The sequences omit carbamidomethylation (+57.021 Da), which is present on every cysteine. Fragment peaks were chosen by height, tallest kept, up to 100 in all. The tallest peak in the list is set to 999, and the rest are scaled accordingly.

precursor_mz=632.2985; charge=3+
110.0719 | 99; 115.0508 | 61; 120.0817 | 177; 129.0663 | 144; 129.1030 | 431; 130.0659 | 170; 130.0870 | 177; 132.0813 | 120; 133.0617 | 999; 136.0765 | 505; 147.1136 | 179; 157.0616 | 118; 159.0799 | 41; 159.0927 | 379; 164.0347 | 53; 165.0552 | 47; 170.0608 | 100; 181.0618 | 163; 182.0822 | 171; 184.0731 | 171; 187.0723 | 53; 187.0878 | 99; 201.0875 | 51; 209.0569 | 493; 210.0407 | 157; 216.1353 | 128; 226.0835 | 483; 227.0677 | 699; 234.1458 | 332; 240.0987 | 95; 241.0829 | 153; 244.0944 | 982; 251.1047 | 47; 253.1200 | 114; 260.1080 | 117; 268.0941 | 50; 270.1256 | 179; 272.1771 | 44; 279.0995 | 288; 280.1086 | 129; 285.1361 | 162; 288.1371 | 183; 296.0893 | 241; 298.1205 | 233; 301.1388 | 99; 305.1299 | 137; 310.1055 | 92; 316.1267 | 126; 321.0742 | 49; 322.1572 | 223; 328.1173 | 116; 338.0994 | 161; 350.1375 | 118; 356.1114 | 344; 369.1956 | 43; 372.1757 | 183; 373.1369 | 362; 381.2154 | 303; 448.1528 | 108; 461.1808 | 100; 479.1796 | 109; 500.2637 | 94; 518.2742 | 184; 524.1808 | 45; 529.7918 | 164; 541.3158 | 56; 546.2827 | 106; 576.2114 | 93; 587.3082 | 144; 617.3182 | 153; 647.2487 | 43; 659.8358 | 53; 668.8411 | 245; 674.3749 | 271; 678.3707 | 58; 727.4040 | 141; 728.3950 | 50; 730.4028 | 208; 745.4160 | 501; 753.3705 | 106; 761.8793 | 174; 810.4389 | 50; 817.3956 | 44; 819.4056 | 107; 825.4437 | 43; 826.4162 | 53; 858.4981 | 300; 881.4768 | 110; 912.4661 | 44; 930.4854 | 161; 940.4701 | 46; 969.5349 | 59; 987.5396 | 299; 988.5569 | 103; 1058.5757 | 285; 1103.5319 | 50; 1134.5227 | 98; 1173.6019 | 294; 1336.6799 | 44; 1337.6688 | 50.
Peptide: DQEWYDAEIARKLQ[Deamidated]E (prob. 0.90)
Mods: deamidation on Q14
Calculated monoisotopic mass: 1893.8745 Da
Bond coverage: 10 of 14
Protein match: Coiled-coil domain-containing protein 50 (CCDC50, Q8IVM0)
Location: 170-184
Fragment annotation: 518.2742 -> y4, 674.3749 -> y5, 745.4160 -> y6, 858.4981 -> y7, 987.5396 -> y8, 1058.5757 -> y9, 529.7918 -> y9^2, 1173.6019 -> y10, 587.3082 -> y10^2, 1336.6799 -> y11, 668.8411 -> y11^2, 761.8793 -> y12^2, 826.4162 -> y13^2, 244.0944 -> b2, 373.1369 -> b3, 372.1757 -> y3-H2O, 500.2637 -> y4-H2O, 727.4040 -> y6-H2O, 728.3950 -> y6-NH3, 969.5349 -> y8-H2O, 659.8358 -> y11-H2O^2, 753.3705 -> y12-NH3^2, 817.3956 -> y13-H2O^2, 226.0835 -> b2-H2O, 227.0677 -> b2-NH3, 356.1114 -> b3-NH3, 187.0723 -> int. DA, 201.0875 -> int. AE, 316.1267 -> int. EW, 136.0765 -> Y immonium, 159.0927 -> W immonium

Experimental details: In terms of species, the sample is from Homo sapiens. The experiment used HCD for fragmentation.